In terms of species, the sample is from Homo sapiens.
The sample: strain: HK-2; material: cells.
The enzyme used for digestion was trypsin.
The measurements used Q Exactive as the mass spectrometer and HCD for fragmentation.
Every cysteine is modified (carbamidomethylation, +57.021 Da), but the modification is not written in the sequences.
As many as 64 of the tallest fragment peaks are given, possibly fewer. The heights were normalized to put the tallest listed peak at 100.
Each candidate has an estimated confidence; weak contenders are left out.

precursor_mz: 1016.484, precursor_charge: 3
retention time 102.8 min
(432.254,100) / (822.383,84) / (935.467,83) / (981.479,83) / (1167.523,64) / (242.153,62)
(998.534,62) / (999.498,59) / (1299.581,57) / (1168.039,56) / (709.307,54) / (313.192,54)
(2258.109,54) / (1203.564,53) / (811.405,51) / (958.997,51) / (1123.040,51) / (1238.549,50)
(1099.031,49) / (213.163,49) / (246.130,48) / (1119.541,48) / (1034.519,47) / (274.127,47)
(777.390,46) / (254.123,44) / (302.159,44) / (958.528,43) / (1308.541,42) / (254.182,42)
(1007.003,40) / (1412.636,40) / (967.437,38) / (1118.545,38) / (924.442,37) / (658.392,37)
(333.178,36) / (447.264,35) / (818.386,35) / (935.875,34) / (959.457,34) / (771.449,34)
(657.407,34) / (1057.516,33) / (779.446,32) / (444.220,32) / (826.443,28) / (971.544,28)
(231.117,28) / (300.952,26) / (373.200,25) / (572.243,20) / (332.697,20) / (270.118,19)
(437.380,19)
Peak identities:
y3: 333.18
y4: 432.25
y9: 981.48
y10: 1118.55
y20^2: 1167.52
y22^2: 1238.55
b2: 231.12
b3: 302.16
b5: 444.22
b13: 1299.58
b14: 1412.64
y10 isotope: 1119.54
Sequences that fit: {"VMAAAQAAHADDFIQEMEHGIYTDVGEK": "probable"}
Elemental formula: C131H199N35O45S2
Cleavages seen: 11 of 27
Protein match: Antigen peptide transporter 2 (TAP2, Q03519)
Species: Homo sapiens
Order not shown by the fragments: V1-M2, H9-F13, Q15-E18, G20-D24, G26-K28